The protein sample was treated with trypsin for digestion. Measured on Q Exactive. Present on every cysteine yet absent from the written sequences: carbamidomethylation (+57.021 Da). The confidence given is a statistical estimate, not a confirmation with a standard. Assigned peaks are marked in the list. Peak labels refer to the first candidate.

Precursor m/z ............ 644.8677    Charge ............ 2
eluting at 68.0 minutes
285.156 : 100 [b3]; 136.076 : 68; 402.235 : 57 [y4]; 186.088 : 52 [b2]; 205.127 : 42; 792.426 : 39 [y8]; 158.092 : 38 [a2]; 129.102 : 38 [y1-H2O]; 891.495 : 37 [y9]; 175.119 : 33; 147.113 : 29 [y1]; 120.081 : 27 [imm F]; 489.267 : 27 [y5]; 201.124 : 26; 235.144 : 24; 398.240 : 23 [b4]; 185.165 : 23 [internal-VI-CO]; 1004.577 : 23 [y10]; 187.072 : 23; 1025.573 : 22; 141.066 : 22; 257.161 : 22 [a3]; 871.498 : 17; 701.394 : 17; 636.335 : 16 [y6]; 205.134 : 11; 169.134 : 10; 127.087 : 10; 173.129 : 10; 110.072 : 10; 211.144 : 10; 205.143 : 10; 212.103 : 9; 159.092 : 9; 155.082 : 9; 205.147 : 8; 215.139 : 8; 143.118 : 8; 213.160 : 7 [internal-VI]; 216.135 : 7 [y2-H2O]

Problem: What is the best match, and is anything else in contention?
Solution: NAVIVGVFSPASK
Estimated probability: 99%
Alternative assignments: none

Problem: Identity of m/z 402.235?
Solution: mz=402.235; ion=y4; description=the last 4 residues (PASK), charge 1+

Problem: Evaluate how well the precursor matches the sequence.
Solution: Since the calculated m/z is 644.8666, the error works out to +1.7 ppm.